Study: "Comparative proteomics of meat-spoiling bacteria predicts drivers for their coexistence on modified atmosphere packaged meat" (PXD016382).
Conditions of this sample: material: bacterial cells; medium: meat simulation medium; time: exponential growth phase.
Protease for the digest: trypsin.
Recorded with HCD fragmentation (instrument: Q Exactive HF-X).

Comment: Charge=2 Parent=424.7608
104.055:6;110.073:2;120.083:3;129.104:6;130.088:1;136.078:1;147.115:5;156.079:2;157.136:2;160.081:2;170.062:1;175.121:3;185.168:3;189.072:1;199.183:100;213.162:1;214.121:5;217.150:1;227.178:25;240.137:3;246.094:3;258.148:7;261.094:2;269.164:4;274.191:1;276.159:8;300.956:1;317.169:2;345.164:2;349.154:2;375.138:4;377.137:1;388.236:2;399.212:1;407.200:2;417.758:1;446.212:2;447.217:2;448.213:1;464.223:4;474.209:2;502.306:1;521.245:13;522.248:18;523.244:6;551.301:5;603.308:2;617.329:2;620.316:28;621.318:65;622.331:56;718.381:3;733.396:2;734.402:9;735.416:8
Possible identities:
1) LIAYNVR: 99%
Mods: none
Calculated monoisotopic mass: 847.4916 Da
Precursor error: +18.2 ppm
Intensity explained: 32%
Backbone bonds with an ion: 5 of 6
Observed mass: 847.507 Da
Order not shown by the fragments: none
Matched peaks:
mz,ion
175.121,y1+
274.191,y2+
388.236,y3+
551.301,y4+
227.178,b2+
199.183,a2+
214.121,internal NV
349.154,internal AYN
136.078,Y immonium